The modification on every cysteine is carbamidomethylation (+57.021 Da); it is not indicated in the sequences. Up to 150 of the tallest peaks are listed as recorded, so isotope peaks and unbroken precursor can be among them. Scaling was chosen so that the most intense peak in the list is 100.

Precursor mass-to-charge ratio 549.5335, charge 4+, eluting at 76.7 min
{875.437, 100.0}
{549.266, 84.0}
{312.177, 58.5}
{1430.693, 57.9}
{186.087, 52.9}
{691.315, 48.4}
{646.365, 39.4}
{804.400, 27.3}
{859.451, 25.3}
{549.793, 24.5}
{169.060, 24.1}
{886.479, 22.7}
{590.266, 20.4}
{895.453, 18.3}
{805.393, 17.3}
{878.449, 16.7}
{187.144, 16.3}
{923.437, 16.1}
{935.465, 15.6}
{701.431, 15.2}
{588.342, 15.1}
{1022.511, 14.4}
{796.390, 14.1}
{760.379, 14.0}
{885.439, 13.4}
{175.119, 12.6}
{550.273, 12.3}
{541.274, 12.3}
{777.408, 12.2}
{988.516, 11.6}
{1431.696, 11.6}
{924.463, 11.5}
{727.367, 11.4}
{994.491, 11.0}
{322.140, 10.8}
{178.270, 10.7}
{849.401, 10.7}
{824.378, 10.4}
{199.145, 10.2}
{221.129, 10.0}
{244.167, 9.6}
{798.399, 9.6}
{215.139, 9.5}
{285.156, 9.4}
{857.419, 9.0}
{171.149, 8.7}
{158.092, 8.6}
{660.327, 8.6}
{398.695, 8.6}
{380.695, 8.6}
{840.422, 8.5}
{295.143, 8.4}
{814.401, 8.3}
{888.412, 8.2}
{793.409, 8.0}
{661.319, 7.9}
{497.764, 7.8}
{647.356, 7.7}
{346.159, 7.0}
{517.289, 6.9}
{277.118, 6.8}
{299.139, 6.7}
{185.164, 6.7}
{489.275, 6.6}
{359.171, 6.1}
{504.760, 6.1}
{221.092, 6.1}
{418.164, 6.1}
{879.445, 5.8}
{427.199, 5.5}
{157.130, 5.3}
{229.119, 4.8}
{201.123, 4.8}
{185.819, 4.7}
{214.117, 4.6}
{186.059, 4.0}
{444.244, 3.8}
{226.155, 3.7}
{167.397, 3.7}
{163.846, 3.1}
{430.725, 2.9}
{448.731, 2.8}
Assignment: GQVVIRPM[Oxidation]M[Oxidation]YIALTYDHR
Reliability: 0.99
Formula: C97H155N27O27S2
Theoretical neutral mass: 2194.1027 Da
Backbone bonds with an ion: 10 of 17
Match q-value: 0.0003
Neutral mass: 2194.105 Da
Ions assigned: {"158.092": "a2", "169.060": "b2-17", "175.119": "y1", "186.087": "b2", "285.156": "b3", "312.177": "y2", "346.159": "y5(2+)", "427.199": "y3", "590.266": "y4", "691.315": "y5", "804.400": "y6", "857.419": "y7-18", "875.437": "y7", "988.516": "y8"}

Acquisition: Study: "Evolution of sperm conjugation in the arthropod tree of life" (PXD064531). Sample conditions: organism: Cuerna striata; material: spermatostyles (pooled from several males); extract: SDS-PAGE gel slice, in-gel tryptic digest; fraction: gel slice 3. Proteins were subjected to digestion with trypsin. Instrument | Orbitrap Fusion Lumos.